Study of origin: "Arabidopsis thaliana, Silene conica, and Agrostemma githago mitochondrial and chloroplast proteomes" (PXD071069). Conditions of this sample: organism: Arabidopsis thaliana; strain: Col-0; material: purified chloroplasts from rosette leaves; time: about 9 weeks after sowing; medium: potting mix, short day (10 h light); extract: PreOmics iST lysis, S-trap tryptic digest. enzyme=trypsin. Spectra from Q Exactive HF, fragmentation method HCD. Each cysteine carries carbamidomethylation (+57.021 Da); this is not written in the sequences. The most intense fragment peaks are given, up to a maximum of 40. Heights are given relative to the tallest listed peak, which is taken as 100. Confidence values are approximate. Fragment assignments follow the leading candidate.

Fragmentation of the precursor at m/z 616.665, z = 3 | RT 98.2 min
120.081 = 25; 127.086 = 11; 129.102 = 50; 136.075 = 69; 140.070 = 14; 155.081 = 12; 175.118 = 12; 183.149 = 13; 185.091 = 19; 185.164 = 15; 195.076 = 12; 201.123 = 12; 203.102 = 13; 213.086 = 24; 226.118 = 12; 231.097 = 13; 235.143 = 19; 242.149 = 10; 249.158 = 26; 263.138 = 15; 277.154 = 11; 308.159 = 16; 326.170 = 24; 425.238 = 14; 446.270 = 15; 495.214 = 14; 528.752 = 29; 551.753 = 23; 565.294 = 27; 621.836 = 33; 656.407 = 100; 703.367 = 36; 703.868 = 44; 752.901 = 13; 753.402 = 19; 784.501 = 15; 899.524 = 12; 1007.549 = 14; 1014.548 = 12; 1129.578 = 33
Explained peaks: 136.075 -> imm Y, 175.118 -> y1, 203.102 -> a2, 213.086 -> b2-H2O, 231.097 -> b2, 235.143 -> VY-CO internal, 249.158 -> YL-CO internal, 263.138 -> VY internal, 277.154 -> YL internal, 326.170 -> b3-H2O, 425.238 -> b4-H2O, 446.270 -> y4, 565.294 -> y10^2, 621.836 -> y11^2, 656.407 -> y6, 703.367 -> y12^2, 703.868 -> y12^2 M+1, 752.901 -> y13^2, 753.402 -> y13^2 M+1, 784.501 -> y7, 899.524 -> y8, 1014.548 -> y9, 1129.578 -> y10
Hits:
#1 ETIVYLDDDKPITIGR (prob. 99%)
Elemental formula: C82H134N20O28 | Matched intensity: 67% | Backbone bonds with an ion: 11 of 15